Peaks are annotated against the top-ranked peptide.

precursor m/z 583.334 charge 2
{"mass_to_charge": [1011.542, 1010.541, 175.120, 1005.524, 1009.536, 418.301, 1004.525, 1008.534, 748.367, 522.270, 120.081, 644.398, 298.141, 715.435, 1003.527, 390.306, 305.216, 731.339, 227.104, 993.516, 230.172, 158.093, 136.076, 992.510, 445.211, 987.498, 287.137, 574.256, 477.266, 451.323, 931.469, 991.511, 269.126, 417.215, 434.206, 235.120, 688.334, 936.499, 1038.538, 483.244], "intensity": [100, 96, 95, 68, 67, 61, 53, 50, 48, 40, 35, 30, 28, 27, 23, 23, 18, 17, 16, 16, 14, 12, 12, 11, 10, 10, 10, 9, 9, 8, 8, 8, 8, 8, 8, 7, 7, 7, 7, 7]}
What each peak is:
175.120  y1 +R
522.270  y4 +AFE
748.367  y6 +PE
418.301  b1 +[+304.2071]-L
644.398  b3 +PE
715.435  b4 +A
158.093  y1-NH3
287.137  y2-NH3
434.206  y3-NH3
731.339  y6-NH3
390.306  a1
298.141  PEA internal
445.211  PEAF internal
574.256  PEAFE internal
120.081  immonium F
305.216  cleaved tag
Interpretation: [+304.2071]-LPEAFER, 0.90
Chemical formula: C47[13C]7H85N11[15N]2O15; Share of listed intensity explained: 43%; Backbone bonds with an ion: 4 of 6; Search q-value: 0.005; Protein's organism: Mus musculus; Observed mass: 1164.653 Da; Stretches of unproven order: P2-E3, F5-E6

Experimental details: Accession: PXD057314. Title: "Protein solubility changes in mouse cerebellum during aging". The sample originates from Mus musculus. Conditions of this sample: run type: fraction series; material: cerebellum; fraction: 64. Enzymatic digestion was performed using trypsin. MS instrument: Orbitrap Exploris 480 | fragmentation: HCD.